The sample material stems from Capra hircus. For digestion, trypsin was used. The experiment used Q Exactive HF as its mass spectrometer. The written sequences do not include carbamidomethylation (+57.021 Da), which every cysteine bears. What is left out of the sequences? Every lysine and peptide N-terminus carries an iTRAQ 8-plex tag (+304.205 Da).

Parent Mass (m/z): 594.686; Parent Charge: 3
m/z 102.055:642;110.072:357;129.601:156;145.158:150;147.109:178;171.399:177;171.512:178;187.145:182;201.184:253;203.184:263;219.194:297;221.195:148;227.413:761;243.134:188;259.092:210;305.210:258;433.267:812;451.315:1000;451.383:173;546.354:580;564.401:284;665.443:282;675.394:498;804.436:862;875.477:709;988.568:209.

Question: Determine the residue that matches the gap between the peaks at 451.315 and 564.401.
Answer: The gap comes to 113.086. The residue that fits is leucine or isoleucine (L/I), residue mass 113.084.

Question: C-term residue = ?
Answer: Residue: lysine (K).

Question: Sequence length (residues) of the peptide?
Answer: The peptide has 10 residues.

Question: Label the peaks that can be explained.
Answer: 451.315 y1 | 804.436 b4 | 433.267 b1 | 875.477 b5 | 102.055 immonium E | 546.354 b2 | 675.394 b3 | 564.401 y2 | 665.443 y3 | 305.210 cleaved tag | 259.092 EE internal | 988.568 b6 | 243.134 LE internal

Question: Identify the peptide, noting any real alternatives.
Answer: {"QLEEALETLK": "99%"}

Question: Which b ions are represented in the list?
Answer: b1, b2, b3, b4, b5 and b6.

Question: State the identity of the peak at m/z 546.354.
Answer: The peak at m/z 546.354 is the ion b2, which here means the first 2 residues (QL), charge 1+.

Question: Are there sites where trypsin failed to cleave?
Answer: Zero missed sites.

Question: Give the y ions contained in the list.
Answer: y1, y2 and y3.